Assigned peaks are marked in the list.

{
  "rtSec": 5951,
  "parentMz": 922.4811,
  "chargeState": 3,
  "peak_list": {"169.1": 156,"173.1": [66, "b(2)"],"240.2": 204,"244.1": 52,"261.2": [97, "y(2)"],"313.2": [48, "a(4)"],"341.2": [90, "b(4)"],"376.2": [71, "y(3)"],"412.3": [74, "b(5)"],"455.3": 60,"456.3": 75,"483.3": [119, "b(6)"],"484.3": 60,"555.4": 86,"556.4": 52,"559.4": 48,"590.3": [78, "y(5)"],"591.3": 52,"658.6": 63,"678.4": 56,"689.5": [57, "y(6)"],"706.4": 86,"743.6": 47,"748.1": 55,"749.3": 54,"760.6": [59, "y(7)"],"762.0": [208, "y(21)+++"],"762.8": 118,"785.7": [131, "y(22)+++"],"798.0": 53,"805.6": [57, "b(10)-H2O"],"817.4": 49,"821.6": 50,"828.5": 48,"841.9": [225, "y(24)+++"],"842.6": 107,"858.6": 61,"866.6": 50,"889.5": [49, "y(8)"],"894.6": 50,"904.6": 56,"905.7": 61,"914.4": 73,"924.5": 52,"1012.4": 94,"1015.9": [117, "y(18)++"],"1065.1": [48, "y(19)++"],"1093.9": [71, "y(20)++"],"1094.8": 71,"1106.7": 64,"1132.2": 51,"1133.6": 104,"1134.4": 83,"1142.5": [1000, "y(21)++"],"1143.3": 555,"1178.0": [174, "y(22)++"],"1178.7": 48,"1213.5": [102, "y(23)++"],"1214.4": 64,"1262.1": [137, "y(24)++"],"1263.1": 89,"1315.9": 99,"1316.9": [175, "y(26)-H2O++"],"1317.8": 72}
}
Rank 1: DGAPAAPGVSDIELISNRLEAVTIDNK, 99%
PTMs: none
Formula: C118H197N33O43
Monoisotopic mass: 2764.4243 Da
Matched intensity: 49%
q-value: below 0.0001
Protein match: Nucleosome assembly protein (Nap) protein (TGME49_244110, A0A125YU98)
Protein's organism: Toxoplasma gondii
Neutral mass: 2764.421 Da
Residues whose order the peaks leave open: D1-G2, S10-L19, T23-I24, N26-K27

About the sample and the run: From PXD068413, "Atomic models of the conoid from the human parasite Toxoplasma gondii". Material from Toxoplasma gondii was analysed. Digestion of the proteins employed trypsin. What were the spectra measured on? Orbitrap Eclipse. MS2 resolution: low (0.5 m/z tolerance).